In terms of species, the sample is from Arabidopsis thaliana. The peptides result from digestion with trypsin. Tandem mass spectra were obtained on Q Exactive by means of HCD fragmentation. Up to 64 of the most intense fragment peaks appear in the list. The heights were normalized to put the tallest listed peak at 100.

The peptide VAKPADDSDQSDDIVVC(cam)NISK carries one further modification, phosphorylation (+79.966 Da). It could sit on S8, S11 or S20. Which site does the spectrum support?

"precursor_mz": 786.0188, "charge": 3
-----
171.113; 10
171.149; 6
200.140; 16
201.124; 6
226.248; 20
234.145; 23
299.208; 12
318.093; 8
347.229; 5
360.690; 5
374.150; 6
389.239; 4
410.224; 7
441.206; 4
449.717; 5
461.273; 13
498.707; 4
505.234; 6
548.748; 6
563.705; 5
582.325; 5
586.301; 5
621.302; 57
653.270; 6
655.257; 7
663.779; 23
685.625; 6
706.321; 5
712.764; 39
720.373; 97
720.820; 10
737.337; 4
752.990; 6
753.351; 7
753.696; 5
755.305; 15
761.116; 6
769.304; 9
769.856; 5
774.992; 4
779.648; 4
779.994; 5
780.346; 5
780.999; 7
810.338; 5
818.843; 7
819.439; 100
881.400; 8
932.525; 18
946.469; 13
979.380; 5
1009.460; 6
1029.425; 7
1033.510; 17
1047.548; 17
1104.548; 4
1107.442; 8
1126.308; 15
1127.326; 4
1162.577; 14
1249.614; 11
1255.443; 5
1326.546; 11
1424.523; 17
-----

The site is S8: VAKPADDS(ph)DQSDDIVVC(cam)NISK. ion(s): b_9+ at 979.380, b_10+ at 1107.442 and y_11+ at 1249.614 | fits: S8 | does not fit: S11. Supporting ion data: y_5+ at 621.302, y_6+ at 720.373 and y_7+ at 819.439. Fit: S8, not S20.

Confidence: 99%
Fragment annotation: 171.11 [b_2+]; 200.14 [int. AK]; 201.12 [int. IS]; 234.15 [y_2+]; 299.21 [b_3+]; 318.09 [int. SDD]; 347.23 [y_3+]; 360.69 [y_6++]; 374.15 [int. VC(cam)N]; 410.22 [y_7++]; 441.21 [b_9-H3PO4++]; 461.27 [y_4+]; 505.23 [b_10-H3PO4++]; 548.75 [b_11-H3PO4++]; 582.33 [b_6+]; 621.30 [y_5+]; 655.26 [b_12++]; 663.78 [b_13-H3PO4++]; 712.76 [b_13++]; 720.37 [y_6+]; 769.30 [b_14++]; 769.86 [b_15-H3PO4++]; 780.35 [precursor-NH3+++]; 818.84 [b_15++]; 819.44 [y_7+]; 881.40 [b_9-H3PO4+]; 932.53 [y_8+]; 979.38 [b_9+]; 1009.46 [b_10-H3PO4+]; 1029.43 [y_18++]; 1047.55 [y_9+]; 1107.44 [b_10+]; 1162.58 [y_10+]; 1249.61 [y_11+]; 1326.55 [b_13-H3PO4+]; 1424.52 [b_13+]